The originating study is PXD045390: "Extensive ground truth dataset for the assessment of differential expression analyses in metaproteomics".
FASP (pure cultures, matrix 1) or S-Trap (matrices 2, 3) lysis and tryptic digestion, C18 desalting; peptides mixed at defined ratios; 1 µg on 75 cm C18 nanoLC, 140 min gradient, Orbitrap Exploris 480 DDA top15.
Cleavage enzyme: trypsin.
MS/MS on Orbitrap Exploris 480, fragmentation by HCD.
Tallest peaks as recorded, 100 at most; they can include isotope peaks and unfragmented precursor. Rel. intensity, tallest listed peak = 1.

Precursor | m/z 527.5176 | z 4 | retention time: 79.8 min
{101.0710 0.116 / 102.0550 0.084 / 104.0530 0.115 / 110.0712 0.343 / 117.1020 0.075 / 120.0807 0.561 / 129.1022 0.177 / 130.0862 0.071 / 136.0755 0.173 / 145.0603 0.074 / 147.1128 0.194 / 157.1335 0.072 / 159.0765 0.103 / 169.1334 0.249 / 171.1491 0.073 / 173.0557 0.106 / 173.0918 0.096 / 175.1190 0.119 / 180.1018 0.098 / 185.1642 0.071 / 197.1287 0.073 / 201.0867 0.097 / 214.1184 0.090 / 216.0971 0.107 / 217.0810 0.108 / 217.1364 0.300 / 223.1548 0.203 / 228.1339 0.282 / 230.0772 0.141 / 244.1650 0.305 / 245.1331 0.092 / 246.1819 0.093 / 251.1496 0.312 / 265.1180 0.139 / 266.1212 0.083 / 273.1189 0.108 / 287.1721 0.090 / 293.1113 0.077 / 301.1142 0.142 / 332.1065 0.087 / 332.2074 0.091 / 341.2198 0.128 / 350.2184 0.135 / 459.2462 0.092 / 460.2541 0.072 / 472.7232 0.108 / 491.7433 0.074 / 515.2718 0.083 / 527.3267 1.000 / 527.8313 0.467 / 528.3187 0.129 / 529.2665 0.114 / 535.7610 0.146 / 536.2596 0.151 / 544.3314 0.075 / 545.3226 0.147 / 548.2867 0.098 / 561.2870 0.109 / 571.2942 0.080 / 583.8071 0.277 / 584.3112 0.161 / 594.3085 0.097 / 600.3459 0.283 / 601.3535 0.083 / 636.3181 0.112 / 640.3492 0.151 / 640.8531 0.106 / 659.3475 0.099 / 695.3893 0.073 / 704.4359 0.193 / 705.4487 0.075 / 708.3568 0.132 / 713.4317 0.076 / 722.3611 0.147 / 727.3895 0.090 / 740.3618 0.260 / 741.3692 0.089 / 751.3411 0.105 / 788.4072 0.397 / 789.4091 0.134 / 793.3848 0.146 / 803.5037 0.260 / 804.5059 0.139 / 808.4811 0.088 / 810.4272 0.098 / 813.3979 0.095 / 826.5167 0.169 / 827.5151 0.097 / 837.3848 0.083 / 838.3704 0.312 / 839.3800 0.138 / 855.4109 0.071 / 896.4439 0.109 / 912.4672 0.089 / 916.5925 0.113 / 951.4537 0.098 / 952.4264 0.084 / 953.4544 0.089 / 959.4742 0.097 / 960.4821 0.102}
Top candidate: IMAEQPHHLVISDFNMPK
Confidence: 0.99
Molecular formula: C94H147N25O26S2
Theoretical neutral mass: 2106.0391 Da
Precursor mass error: +1.1 ppm
Intensity explained: 23%
Bond coverage: 10 of 17
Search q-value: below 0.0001
Order not fixed by the main ion series: I1-M2, E4-H8, F14-M16
Peak labels:
120.08 → immonium F
110.07 → immonium H
838.37 → y7
244.17 → y2
217.14 → a2
147.11 → y1
129.10 → y1-H2O
839.38 → y7 iso1
101.07 → immonium Q
104.05 → immonium M
529.27 → b9 2+
636.32 → y5
896.44 → y15 2+
472.72 → b8 2+
751.34 → y6
951.45 → y8
245.13 → b2
102.06 → immonium E
130.09 → y1-NH3
Probable second peptide in the scan: HLVPFTIVK (2+), giving y2 246.18, b2 251.15, b3 350.22, b6 695.39, y6 704.44, y7 803.50